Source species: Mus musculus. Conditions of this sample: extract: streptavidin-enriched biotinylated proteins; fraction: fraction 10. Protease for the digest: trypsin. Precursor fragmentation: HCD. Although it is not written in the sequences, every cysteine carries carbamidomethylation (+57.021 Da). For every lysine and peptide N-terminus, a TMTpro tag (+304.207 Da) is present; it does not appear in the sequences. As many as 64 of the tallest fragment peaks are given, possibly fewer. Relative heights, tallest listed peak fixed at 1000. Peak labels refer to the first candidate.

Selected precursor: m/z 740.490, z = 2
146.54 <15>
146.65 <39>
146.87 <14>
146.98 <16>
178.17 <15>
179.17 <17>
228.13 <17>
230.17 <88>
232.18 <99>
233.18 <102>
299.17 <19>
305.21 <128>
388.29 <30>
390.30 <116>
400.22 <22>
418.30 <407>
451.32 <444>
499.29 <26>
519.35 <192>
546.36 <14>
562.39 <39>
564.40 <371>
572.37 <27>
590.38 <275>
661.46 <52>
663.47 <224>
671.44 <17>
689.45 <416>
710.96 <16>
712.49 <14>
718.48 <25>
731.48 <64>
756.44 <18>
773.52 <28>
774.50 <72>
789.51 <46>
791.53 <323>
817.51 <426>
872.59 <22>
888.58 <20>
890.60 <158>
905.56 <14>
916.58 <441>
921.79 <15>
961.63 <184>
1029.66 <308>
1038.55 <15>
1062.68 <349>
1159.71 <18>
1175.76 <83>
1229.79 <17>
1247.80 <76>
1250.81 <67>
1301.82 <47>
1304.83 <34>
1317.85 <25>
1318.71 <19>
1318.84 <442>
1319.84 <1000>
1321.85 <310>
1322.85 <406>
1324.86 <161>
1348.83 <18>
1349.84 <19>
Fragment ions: 451.32 (y1), 564.40 (y2), 663.47 (y3), 791.53 (y4), 890.60 (y5), 961.63 (y6), 1062.68 (y7), 418.30 (b1), 519.35 (b2), 590.38 (b3), 689.45 (b4), 817.51 (b5), 916.58 (b6), 1029.66 (b7), 773.52 (y4-H2O), 774.50 (y4-NH3), 572.37 (b3-H2O), 671.44 (b4-H2O), 390.30 (a1), 562.39 (a3), 661.46 (a4), 789.51 (a5), 888.58 (a6), 731.48 (p-H2O^2), 228.13 (internal-VQ), 299.17 (internal-AVQ), 400.22 (internal-TAVQ), 305.21 (whole tag)
Candidates, best first:
#1 LTAVQVLK 0.99
Formula: C56[13C]14H124N12[15N]4O17; Calculated mass: 1478.9681 Da; Cleavages seen: 7 of 7; Order taken from the database: none